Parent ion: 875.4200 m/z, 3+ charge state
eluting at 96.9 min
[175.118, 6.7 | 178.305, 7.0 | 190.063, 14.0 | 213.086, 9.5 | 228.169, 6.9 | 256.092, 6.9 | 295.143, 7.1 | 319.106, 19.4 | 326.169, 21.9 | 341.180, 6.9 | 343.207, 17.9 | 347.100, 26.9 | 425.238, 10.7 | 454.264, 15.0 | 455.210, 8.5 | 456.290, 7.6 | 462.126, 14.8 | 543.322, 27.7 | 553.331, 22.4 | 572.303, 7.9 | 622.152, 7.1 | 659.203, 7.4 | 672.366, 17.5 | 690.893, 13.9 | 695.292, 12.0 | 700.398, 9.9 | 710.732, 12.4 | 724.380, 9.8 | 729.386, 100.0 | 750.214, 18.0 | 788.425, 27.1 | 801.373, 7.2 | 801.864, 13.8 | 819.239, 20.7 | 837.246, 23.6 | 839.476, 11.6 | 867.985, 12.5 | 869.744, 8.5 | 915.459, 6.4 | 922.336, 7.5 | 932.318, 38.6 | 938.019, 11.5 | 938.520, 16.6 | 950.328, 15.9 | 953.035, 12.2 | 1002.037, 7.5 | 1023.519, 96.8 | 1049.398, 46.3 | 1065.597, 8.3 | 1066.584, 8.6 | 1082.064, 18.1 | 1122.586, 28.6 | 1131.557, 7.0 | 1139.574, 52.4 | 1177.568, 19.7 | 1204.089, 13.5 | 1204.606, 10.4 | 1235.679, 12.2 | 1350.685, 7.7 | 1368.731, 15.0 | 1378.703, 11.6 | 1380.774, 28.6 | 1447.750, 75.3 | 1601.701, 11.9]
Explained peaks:
ion	m/z
y1 +R	175.12
y3 +PA	343.21
y4 +L	456.29
y5 +S	543.32
y6 +E	672.37
y7 +G	729.39
y9 +FF	1023.52
y10 +V	1122.59
y11 +I	1235.68
y13 +PD	1447.75
y13(2+)	724.38
y14(2+) +K	788.43
y17(2+) +SLV	938.02
y18(2+) +Q	1002.04
y19(2+) +C[+57.0215]	1082.06
y20(2+) +D	1139.57
y21(2+) +E	1204.09
b2 +[+57.0215]-C[+57.0215]E	347.10
b3 +D	462.13
b4 +C[+57.0215]	622.15
b5 +Q	750.21
b6 +S	837.25
b7 +L	950.33
b8 +V	1049.40
b11(2+) +KPD	695.29
b6-H2O	819.24
b7-H2O	932.32
a1	190.06
a2	319.11
a7	922.34
precursor-NH3(3+)	869.74
int PD	213.09
int VK	228.17
int FF	295.14
int PDI	326.17
int KPD	341.18
int PDIV	425.24
int KPDI	454.26
int PDIVF	572.30
y17(2+) iso1	938.52
Possible peptides:
1) [+57.0215]-C[+57.0215]EDC[+57.0215]QSLVKPDIVFFGESLPAR: 0.90
Modified residues: carbamidomethylation on the N-terminus, carbamidomethylation on C1 and carbamidomethylation on C4
Chemical formula: C114H178N30O37S2
Calculated mass: 2623.2411 Da
Error: -1.1 ppm
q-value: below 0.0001
Organism: Homo sapiens
Observed mass: 2623.238 Da

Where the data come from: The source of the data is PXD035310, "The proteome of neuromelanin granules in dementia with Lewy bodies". Species: Homo sapiens. Protein digestion was performed with trypsin. The measurements used Orbitrap Fusion Lumos as the mass spectrometer and HCD for fragmentation.